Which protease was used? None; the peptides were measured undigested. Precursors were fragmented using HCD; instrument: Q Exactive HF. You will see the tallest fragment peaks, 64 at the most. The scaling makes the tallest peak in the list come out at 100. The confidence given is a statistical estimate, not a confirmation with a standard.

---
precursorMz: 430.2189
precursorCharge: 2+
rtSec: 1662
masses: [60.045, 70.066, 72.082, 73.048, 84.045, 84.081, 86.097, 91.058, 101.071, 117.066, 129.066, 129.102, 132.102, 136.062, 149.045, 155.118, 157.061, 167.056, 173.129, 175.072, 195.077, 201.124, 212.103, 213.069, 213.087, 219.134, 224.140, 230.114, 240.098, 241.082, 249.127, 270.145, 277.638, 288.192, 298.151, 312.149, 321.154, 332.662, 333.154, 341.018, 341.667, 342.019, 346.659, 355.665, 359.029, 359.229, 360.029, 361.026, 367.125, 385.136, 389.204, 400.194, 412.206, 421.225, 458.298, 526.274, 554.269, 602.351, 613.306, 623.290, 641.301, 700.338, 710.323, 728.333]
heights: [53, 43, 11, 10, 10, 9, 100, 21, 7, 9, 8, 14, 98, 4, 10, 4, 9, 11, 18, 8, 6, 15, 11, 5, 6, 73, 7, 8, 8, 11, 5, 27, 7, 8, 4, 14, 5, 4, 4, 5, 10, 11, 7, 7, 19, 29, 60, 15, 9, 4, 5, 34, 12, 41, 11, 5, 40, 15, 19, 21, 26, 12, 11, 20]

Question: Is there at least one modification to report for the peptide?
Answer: No.

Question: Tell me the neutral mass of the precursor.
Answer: Using (m/z − 1.00728) × 2, the mass is 858.423 Da.

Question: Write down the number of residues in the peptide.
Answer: It contains 9 residues.

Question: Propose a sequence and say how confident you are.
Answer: REGGPGSSL
Confidence in the match: 0.99

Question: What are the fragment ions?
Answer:
132.102 → y1
219.134 → y2
400.194 → b4
249.127 → b5++
554.269 → b6
277.638 → b6++
641.301 → b7
321.154 → b7++
728.333 → b8
201.124 → y2-H2O
623.290 → b7-H2O
312.149 → b7-H2O++
710.323 → b8-H2O
355.665 → b8-H2O++
526.274 → a6
613.306 → a7
700.338 → a8
157.061 → int. SS-H2O
175.072 → int. SS
212.103 → int. GGP
60.045 → imm. S
70.066 → imm. P
84.045 → imm. E-H2O
86.097 → imm. L/I

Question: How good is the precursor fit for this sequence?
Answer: The m/z should be 430.2170 in theory, so the error is +4.3 ppm.

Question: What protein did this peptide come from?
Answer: Pleckstrin homology domain-containing family H member 1 (PLEKHH1, Q9ULM0), residues 302 to 310.

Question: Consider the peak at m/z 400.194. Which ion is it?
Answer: The ion b4 gives the peak at m/z 400.194; it corresponds to the first 4 residues (REGG), charge 1+.